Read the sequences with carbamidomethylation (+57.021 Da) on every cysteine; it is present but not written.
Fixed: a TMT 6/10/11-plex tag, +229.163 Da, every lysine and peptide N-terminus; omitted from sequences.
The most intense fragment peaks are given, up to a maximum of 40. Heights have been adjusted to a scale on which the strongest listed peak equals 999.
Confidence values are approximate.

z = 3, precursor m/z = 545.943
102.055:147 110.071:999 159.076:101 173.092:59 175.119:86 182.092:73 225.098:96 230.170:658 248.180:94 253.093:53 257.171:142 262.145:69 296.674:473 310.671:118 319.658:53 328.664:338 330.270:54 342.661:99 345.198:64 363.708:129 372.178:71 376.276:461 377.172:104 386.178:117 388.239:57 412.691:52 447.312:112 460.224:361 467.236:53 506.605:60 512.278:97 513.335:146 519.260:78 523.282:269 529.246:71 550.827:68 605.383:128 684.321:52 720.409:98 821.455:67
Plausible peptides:
#1 SHS[+79.9663]PPTDGTAK - 70%
#2 S[+79.9663]HSPPTDGTAK - 25%
Too few site-determining ions to place the modification firmly.
Species: Rattus norvegicus
Interpreted peaks under the best match:
110.071,imm(H)
230.170,tag ion
262.145,b3-H3PO4 2+
310.671,b4-H3PO4 2+
376.276,y1
447.312,y2
467.236,b7-H3PO4 2+
523.282,b3-H3PO4
605.383,y4
720.409,y5
821.455,y6

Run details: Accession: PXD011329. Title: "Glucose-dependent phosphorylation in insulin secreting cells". This sample is of Rattus norvegicus origin. Conditions of this sample: strain: INS-1E; material: cell lysate; medium: Krebs-Ringer bicarbonate HEPES buffer; extract: TiO2 phosphopeptide-enriched; multiplexed conditions: high glucose 16.7 mM and low glucose 2.5 mM at 5, 30 and 60 min. Protein digestion was performed with trypsin. MS instrument: LTQ Orbitrap Elite.